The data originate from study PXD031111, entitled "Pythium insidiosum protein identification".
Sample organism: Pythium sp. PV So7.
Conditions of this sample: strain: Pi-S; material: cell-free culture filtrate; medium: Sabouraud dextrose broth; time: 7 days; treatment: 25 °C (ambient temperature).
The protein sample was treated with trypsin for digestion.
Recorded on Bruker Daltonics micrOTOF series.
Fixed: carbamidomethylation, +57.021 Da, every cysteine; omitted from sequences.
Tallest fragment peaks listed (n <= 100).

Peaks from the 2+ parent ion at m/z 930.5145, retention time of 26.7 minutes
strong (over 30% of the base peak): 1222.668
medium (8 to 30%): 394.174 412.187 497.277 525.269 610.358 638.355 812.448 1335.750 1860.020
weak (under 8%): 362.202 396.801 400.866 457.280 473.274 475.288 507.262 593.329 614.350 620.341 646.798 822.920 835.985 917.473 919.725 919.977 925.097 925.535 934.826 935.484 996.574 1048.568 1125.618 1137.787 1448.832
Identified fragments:
- y11, 1222.668
- b4, 525.269
- b5, 638.355
- y7, 812.448
- y12, 1335.750
- b3-H2O, 394.174
- b3, 412.187
- a5, 610.358
- a4, 497.277
- parent, 1860.020
- b5-H2O, 620.341
- int(TFIL), 475.288
- y8, 925.535
- b4-H2O, 507.262
- y5, 614.350
- b8, 935.484
- b9, 1048.568
- y9, 996.574
- y10, 1125.618
- b8-H2O, 917.473
- y13, 1448.832
Rank 1: YTFILPEALPTPE[+14.0157]QVK
Est. probability: 80%
Other candidates: YTFILPEALPTPEQVK[+14.0157] (confidence 5%); anything else (confidence 15%)
From protein: Elicitin (P43SY_000723, A0AAD5M8W4)
Location: 46-61